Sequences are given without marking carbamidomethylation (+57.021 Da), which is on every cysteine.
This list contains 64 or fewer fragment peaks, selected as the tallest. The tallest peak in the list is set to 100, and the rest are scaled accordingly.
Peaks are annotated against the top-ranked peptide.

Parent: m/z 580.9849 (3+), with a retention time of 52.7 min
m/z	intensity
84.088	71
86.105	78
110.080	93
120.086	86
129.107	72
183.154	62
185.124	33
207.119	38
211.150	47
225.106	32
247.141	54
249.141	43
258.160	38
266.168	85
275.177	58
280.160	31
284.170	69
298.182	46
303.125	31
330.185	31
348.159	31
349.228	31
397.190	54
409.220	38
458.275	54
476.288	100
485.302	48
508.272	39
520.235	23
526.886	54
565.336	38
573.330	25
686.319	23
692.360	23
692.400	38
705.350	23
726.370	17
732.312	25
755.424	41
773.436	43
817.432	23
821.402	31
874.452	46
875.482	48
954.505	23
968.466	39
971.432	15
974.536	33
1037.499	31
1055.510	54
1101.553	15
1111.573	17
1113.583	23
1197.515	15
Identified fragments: 284.170 [y2] | 508.272 [y4] | 692.400 [y6] | 821.402 [y7] | 968.466 [y8] | 1055.510 [y9] | 476.288 [b4] | 573.330 [b5] | 773.436 [b7] | 1037.499 [y9-H2O] | 258.160 [b2-H2O] | 458.275 [b4-H2O] | 755.424 [b7-H2O] | 409.220 [internal ALSH]
What it could be: {"KFVTPLSFEALSHHK": 0.99}
Modified residues: none
Theoretical neutral mass: 1739.9359 Da
Precursor error: -1.7 ppm
Bond coverage: 8 of 14
Neutral mass: 1739.933 Da
Residues whose order the peaks leave open: K1-T4, A10-L11, S12-H13, H14-K15

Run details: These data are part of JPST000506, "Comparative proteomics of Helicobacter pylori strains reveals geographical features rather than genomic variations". Sample conditions: organism: Helicobacter pylori. The proteins had been digested by trypsin.